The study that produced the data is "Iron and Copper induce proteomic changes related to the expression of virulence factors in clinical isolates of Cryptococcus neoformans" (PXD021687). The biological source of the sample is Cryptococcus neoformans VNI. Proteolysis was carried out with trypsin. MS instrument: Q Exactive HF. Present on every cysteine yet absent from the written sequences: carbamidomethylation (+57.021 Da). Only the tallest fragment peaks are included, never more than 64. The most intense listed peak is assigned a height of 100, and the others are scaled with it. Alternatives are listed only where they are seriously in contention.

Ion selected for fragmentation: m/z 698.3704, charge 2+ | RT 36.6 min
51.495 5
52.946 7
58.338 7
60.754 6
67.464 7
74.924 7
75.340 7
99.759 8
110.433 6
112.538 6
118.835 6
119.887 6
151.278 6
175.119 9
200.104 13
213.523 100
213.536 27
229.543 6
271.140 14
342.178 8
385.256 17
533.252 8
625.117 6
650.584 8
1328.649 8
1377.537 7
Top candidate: QAAAQANVEQPIR (90%)
Calculated monoisotopic mass: 1394.7266 Da | Precursor mass error: -0.3 ppm | Intensity explained: 19% | Cleavages seen: 5 of 12 | Protein: Septin (CNAG_02196, J9VSM5) | Species: Cryptococcus neoformans | Residues the ladder does not order: Q1-A2, Q5-Q10, P11-I12
Interpreted peaks:
- y3, 385.26
- b3, 271.14
- b2, 200.10
- y1, 175.12
- b4, 342.18